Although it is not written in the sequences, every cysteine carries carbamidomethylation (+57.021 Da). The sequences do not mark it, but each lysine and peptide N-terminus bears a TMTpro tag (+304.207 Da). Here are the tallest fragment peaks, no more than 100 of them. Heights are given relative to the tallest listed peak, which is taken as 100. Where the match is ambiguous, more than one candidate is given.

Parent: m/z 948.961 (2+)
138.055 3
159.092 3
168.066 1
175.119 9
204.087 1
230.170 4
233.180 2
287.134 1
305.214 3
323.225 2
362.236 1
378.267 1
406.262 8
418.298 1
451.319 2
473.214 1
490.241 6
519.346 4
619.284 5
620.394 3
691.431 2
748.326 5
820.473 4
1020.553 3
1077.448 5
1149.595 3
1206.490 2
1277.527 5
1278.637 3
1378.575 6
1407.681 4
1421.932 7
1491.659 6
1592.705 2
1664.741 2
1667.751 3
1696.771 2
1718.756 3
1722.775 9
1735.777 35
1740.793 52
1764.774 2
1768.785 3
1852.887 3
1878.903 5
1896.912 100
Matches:
1. TLTAEEAEEEWER - 99%
Calculated mass: 1895.9073 Da
Explained intensity: 57%
Protein: Transcription initiation factor IIF subunit alpha (GTF2F1, A0A9F5IRW6)
Taxon: Python bivittatus
Measured neutral mass: 1895.907 Da
Order not fixed by the main ion series: E6-A7, W11-E12
Fragment matches:
p: 1896.912
y1: 175.119
b1: 406.262
y11: 1378.575
y12: 1491.659
y3: 490.241
y5: 748.326
y4: 619.284
y8: 1077.448
y10: 1277.527
b2: 519.346
b10: 1407.681
b5: 820.473
whole tag: 305.214
b3: 620.394
b8: 1149.595
immonium W: 159.092
b9: 1278.637
b7: 1020.553
y9: 1206.490
b4: 691.431
y3-NH3: 473.214
a1: 378.267
y2-NH3: 287.134

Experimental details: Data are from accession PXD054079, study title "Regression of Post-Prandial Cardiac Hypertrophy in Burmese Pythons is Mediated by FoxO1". Sample source (organism): Python bivittatus. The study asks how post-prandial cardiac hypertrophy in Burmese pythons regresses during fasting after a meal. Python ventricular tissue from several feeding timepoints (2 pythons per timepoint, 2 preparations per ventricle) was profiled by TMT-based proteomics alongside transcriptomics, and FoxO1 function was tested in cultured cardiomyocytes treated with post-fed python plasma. Sample details: material: heart ventricle tissue; mixed: pooled feeding timepoints (TMT multiplex). Digestion of the proteins employed trypsin. Data acquired on Q Exactive HF-X. Where isotope peaks gave a fragment's charge, it was converted to its singly charged m/z.